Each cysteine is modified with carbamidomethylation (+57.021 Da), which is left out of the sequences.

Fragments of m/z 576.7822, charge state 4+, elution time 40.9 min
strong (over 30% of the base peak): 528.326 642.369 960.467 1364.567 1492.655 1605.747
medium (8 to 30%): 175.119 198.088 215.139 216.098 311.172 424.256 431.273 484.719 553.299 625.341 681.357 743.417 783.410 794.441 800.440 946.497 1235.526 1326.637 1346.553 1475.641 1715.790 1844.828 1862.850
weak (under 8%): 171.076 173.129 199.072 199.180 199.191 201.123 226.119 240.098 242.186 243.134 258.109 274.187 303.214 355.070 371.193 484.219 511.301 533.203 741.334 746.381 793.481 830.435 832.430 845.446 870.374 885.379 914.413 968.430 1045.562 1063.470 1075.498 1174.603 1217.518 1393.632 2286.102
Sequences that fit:
* QSLLEQLKECDCGTNPQKR (0.99)
PTMs: only the fixed ones
Monoisotopic mass: 2303.0998 Da
Precursor mass error: -0.1 ppm
Backbone bonds with an ion: 15 of 18
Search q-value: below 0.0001
Order taken from the database: Q1-S2, E5-Q6
Peak identities:
internal SL-CO	173.129
y1	175.119
b2-H2O	198.088
b2-NH3	199.072
internal SL	201.123
internal LE-CO	215.139
b2	216.098
internal PQ	226.119
internal EQ-H2O	240.098
internal LK	242.186
internal LE	243.134
internal EQ	258.109
y2	303.214
b3-H2O	311.172
internal LEQ	371.193
b4-H2O	424.256
y3	431.273
y4-NH3	511.301
y4	528.326
internal KECD	533.203
b5-H2O	553.299
y5-NH3	625.341
y5	642.369
b6-H2O	681.357
y6	743.417
y7-NH3	783.410
b7-H2O	794.441
y7	800.440
y8	960.467
y9	1075.498
y10-H2O	1217.518
y10	1235.526
b11-H2O	1326.637
y11-H2O	1346.553
y11	1364.567
y12-NH3	1475.641
y12	1492.655
y13	1605.747
y14-H2O	1715.790
y15-H2O	1844.828
y15	1862.850
Further peaks fit a co-eluting peptide: SQVELEVTVNKDDVR (3+), giving y2 274.187, y6 746.381, y7 845.446, y8 946.497, y9 1045.562, y10 1174.603

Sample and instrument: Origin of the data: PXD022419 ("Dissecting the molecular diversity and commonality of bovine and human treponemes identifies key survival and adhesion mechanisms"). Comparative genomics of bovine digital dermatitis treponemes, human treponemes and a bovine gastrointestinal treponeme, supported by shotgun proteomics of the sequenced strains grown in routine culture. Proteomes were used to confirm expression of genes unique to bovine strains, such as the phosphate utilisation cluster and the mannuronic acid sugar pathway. Conditions of this sample: organism: Treponema phagedenis; material: cell pellet. The peptides result from digestion with trypsin. What were the spectra measured on? Q Exactive.